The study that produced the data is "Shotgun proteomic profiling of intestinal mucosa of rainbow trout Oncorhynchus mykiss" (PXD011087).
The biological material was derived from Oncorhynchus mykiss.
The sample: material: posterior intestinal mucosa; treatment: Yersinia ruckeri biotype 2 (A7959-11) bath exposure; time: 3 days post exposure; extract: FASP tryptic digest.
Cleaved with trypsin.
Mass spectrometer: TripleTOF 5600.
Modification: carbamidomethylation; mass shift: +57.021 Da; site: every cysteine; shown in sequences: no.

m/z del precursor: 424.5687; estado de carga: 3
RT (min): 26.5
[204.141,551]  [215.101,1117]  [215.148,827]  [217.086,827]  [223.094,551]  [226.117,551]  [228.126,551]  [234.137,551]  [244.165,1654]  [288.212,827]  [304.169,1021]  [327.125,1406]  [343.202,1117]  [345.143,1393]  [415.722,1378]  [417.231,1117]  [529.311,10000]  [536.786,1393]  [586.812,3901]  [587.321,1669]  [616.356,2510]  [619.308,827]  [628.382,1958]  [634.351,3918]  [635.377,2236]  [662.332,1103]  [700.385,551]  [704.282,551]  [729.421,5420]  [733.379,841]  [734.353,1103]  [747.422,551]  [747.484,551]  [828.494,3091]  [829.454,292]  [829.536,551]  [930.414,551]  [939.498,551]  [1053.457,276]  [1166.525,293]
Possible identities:
1) VDTQVTVPEKR: 99%
Elemental formula: C54H94N16O19 | Theoretical neutral mass: 1270.6881 Da | Mass error: -3.0 ppm | Matched intensity: 42% | Neutral mass: 1270.684 Da | Residues whose order the peaks leave open: T3-Q4, P8-R11
Peak labels:
215.10	b2
529.31	y4
586.81	y10^2
628.38	y5
729.42	y6
828.49	y7